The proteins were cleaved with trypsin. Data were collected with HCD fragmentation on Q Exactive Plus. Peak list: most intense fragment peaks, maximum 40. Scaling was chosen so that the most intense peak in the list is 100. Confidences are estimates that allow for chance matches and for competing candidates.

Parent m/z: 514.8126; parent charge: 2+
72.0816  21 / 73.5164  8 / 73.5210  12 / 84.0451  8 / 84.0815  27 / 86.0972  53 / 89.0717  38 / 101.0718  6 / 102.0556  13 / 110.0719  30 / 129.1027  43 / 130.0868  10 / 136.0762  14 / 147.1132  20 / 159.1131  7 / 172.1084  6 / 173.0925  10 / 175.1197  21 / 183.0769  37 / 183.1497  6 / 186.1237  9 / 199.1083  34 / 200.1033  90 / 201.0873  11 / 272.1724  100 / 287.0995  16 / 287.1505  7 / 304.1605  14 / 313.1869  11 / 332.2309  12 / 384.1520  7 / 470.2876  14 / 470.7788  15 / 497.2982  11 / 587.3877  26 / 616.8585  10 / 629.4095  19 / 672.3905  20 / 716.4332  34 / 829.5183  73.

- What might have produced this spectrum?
  AQLEAALGKK, probable, 90%; else AQLELAQKK, outside chance, 10%

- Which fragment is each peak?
  200.1033,b2
829.5183,y8
86.0972,imm. L/I
129.1027,y1-H2O
183.0769,b2-NH3
716.4332,y7
84.0815,imm. K-NH3
587.3877,y6
147.1132,y1
470.7788,y9-NH3²⁺
470.2876,y9-H2O²⁺
102.0556,imm. E
332.2309,y3
313.1869,b3
201.0873,EA internal
130.0868,y1-NH3
173.0925,EA-CO internal
186.1237,GK internal
84.0451,imm. E-H2O
101.0718,imm. Q
172.1084,a2

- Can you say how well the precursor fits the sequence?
  The calculated m/z comes out at 514.8086, for an error of +7.8 ppm.

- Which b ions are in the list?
  b2 and b3.

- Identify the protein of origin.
  Vacuolar ATPase assembly protein VMA12 (Vma12, Q5SYH2), residues 32 to 41; number of other genes with the same peptide: 1.